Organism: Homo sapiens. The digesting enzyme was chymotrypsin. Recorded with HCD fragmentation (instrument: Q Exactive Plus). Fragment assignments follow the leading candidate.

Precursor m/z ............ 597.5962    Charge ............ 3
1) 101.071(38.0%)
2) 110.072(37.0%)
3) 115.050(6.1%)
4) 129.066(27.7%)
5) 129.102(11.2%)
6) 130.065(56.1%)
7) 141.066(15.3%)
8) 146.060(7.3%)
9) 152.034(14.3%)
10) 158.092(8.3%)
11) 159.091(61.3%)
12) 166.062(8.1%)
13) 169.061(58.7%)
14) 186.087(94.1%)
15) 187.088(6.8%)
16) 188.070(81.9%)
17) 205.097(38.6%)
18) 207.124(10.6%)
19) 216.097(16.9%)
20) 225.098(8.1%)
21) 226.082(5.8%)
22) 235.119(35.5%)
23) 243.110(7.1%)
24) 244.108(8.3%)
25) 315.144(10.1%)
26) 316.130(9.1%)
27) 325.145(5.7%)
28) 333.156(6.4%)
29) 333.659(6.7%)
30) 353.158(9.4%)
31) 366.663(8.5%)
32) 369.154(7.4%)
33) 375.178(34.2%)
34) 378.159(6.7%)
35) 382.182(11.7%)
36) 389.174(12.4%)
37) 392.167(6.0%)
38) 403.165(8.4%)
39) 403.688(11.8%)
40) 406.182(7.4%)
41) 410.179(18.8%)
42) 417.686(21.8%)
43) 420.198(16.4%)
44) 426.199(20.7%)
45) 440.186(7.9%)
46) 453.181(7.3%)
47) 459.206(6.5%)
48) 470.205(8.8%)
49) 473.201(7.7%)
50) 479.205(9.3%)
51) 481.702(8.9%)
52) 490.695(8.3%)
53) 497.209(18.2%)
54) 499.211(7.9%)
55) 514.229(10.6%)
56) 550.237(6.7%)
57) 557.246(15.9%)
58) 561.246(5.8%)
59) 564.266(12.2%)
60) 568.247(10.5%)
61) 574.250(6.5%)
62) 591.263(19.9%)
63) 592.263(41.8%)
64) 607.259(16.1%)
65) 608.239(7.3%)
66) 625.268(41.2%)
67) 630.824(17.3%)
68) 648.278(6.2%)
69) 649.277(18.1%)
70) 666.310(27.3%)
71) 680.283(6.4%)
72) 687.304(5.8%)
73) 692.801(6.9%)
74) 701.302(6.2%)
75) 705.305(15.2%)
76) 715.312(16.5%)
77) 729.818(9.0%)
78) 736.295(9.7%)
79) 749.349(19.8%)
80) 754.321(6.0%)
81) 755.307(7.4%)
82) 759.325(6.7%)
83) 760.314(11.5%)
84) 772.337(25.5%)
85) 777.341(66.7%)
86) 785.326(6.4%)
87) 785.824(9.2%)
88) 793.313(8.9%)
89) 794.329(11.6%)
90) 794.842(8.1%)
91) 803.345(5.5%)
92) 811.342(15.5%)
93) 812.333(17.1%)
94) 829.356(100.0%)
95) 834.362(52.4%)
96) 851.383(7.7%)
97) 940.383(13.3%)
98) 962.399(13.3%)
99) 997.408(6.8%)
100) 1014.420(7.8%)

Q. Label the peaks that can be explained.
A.
205.097	y1
333.156	y2
557.246	y4
715.312	y6
772.337	y7
829.356	y8
479.205	y9²⁺
803.345	y16²⁺
186.087	b2
420.198	b4
591.263	b7
777.341	b8
389.174	b8²⁺
834.362	b9
417.686	b9²⁺
729.818	b16²⁺
187.088	y1-H2O
315.144	y2-H2O
316.130	y2-NH3
754.321	y7-H2O
755.307	y7-NH3
378.159	y7-NH3²⁺
811.342	y8-H2O
812.333	y8-NH3
406.182	y8-H2O²⁺
940.383	y9-NH3
470.205	y9-H2O²⁺
997.408	y10-NH3
499.211	y10-NH3²⁺
649.277	y13-NH3²⁺
794.842	y16-NH3²⁺
169.061	b2-NH3
459.206	b5-H2O
759.325	b8-H2O
760.314	b8-NH3
473.201	b10-NH3²⁺
785.326	b17-NH3²⁺
158.092	a2
749.349	a8
115.050	internal GG
207.124	internal PH-CO
216.097	internal SQ
225.098	internal HS
235.119	internal PH
243.110	internal GQG
244.108	internal GW
353.158	internal HSQ
592.263	internal PHGGGW
101.071	Q immonium
110.072	H immonium
159.091	W immonium
785.824	b17-NH3²⁺ iso1

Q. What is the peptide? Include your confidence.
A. GQPHGGGWGQGGGTHSQW (confidence 99%)